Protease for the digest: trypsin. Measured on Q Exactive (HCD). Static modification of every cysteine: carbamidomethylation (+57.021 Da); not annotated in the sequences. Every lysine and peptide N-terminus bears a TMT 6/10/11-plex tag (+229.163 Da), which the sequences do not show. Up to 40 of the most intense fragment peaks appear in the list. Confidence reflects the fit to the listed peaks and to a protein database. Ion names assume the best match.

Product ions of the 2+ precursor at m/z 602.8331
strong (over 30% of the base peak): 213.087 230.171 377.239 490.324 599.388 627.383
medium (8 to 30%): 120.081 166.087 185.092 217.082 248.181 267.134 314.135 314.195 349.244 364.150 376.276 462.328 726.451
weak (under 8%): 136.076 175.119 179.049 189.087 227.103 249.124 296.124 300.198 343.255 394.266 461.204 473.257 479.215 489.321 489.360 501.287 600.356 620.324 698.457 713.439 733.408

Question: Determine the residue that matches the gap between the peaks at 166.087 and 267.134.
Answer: The spacing of 101.047 matches threonine (T), whose residue mass is 101.048.

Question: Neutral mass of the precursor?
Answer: 1203.652 Da. Working: subtract the proton mass 1.00728 from the m/z, then multiply by 2.

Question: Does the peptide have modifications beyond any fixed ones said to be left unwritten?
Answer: No modification to report.

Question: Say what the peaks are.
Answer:
166.087	y1 +F
267.134	y2 +T
479.215	y4 +PD
377.239	b1 +F
490.324	b2 +L
627.383	b3 +H
726.451	b4 +V
249.124	y2-H2O
364.150	y3-H2O
461.204	y4-H2O
349.244	a1
462.328	a2
599.388	a3
698.457	a4
185.092	int PD-CO
189.087	int DT-CO
213.087	int PD
217.082	int DT
296.124	int PDT-H2O
314.135	int PDT
120.081	Imm-F
230.171	cleaved tag

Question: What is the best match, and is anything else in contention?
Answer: FLHVPDTF, 99%

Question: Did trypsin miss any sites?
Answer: No, none.

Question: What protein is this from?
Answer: Inter-alpha-trypsin inhibitor heavy chain H2 (ITIH2, P19823), residues 223 to 230.

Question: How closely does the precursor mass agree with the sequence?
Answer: Theory gives m/z 602.8318; the error is then +2.1 ppm.